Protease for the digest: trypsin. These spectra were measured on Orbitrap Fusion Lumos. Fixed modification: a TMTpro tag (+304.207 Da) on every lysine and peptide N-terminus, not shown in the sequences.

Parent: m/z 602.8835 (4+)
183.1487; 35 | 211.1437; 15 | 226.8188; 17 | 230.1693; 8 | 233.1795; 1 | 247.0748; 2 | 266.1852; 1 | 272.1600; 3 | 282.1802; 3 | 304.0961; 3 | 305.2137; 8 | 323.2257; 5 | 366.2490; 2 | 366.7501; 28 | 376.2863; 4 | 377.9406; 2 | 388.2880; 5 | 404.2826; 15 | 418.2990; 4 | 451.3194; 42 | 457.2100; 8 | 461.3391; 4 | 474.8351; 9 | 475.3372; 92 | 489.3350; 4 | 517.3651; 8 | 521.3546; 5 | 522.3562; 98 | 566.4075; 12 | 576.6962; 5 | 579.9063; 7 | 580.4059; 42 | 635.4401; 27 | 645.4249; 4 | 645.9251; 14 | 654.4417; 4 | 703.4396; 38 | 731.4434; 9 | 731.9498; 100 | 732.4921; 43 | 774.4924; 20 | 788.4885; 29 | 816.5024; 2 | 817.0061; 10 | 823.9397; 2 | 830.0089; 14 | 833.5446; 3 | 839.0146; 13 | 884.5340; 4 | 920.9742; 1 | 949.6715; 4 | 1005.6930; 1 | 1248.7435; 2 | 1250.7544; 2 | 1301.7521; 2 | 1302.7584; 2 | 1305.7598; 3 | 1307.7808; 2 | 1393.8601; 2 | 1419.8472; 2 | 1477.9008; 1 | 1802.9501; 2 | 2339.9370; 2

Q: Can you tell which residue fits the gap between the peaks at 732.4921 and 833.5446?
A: The difference is 101.0525, which corresponds to threonine (T), residue mass 101.0477.

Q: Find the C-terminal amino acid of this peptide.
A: Lysine, written K.

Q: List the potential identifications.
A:
#1 VIKPIMDGLTPIAK (99%)

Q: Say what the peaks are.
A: y1 451.3194 | y2 522.3562 | y3 635.4401 | y4 732.4921 | y4(2+) 366.7501 | y5 833.5446 | b1 404.2826 | b2 517.3651 | b3 949.6715 | b3(2+) 475.3372 | b5(2+) 580.4059 | b6(2+) 645.9251 | b7(2+) 703.4396 | b8(2+) 731.9498 | b9(2+) 788.4885 | b10(2+) 839.0146 | b10-H2O(2+) 830.0089 | a1 376.2863 | internal PI-CO 183.1487 | internal PI 211.1437 | internal MD 247.0748 | internal GLT 272.1600 | internal PIA 282.1802 | internal MDG 304.0961 | internal PIMD 457.2100 | whole tag 305.2137

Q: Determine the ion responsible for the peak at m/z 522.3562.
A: m/z 522.3562 = y2; the last 2 residues (AK), charge 1+.